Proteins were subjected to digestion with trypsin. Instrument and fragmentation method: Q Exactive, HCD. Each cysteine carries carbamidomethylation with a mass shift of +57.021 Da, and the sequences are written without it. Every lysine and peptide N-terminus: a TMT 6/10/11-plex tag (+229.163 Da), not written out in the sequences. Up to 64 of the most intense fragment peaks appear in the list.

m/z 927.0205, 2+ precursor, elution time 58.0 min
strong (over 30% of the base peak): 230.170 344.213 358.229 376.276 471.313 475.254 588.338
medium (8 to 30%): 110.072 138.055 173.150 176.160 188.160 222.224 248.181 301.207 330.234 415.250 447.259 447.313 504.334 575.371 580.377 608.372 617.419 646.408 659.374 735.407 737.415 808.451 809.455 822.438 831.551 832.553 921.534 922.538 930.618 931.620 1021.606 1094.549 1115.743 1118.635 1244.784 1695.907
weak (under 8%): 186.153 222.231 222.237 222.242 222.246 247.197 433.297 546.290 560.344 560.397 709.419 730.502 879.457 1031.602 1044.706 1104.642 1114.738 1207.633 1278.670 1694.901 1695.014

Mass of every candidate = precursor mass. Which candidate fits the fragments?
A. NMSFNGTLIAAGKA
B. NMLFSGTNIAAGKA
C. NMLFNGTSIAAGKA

Answer: B, NMLFSGTNIAAGKA.

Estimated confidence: 0.99
Annotated peaks: intact tag = 230.17, b1 = 344.21, a2 = 447.26, y2 = 447.31, b2 = 475.25, y3 = 504.33, a3 = 560.34, y4 = 575.37, b3 = 588.34, y5 = 646.41, b4 = 735.41, b5 = 822.44, b6 = 879.46, y9 = 1031.60, b8 = 1094.55, y10 = 1118.64, b9 = 1207.63, b10 = 1278.67